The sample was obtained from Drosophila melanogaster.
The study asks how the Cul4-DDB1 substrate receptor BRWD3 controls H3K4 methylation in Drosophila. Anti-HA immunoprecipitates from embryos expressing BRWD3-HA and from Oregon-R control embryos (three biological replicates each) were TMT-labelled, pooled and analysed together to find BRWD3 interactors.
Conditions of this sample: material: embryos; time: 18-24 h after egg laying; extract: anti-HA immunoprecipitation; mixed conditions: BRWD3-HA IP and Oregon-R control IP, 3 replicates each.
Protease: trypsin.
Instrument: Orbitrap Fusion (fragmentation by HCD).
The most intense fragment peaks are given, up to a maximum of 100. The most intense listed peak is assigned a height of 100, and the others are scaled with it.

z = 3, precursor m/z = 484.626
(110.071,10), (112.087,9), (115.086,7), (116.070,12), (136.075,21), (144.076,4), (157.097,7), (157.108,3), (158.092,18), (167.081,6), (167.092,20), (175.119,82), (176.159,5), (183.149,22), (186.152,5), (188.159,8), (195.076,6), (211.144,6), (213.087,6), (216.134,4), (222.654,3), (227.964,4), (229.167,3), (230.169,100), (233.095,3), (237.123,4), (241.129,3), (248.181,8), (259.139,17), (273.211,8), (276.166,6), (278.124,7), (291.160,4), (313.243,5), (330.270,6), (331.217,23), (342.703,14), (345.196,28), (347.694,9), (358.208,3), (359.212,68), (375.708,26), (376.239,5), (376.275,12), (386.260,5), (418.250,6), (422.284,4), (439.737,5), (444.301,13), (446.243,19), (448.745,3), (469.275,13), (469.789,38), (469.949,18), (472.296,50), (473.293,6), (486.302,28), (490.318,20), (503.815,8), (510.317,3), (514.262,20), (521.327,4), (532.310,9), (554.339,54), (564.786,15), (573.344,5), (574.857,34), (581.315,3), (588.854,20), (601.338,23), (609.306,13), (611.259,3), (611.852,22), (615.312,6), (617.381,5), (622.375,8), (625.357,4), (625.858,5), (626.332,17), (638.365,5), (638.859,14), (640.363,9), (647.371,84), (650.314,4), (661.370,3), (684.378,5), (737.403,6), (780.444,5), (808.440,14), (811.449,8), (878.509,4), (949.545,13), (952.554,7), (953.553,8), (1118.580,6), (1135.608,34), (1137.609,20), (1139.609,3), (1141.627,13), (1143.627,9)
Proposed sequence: (+229.16)-DTYK(+229.16)PITR
How sure: confident, 99%
Elemental formula: C60[13C]8H112N14[15N]2O18 | Measured neutral mass: 1450.856 Da | Stretches of unproven order: none
Explained peaks: 175.119 -> y1 +R, 276.166 -> y2 +T, 486.302 -> y4 +PI, 422.284 -> y5++ +K(+229.16), 503.815 -> y6++ +Y, 554.339 -> y7++ +T, 345.196 -> b1 +(+229.16)-D, 446.243 -> b2 +T, 609.306 -> b3 +Y, 532.310 -> b5++ +K(+229.16)P, 588.854 -> b6++ +I, 157.108 -> y1-H2O, 158.092 -> y1-NH3, 259.139 -> y2-NH3, 469.275 -> y4-NH3, 949.545 -> b4-NH3, 418.250 -> a2, 581.315 -> a3, 622.375 -> TYK(+229.16) internal, 112.087 -> immonium R-NH3, 136.075 -> immonium Y, 230.169 -> intact tag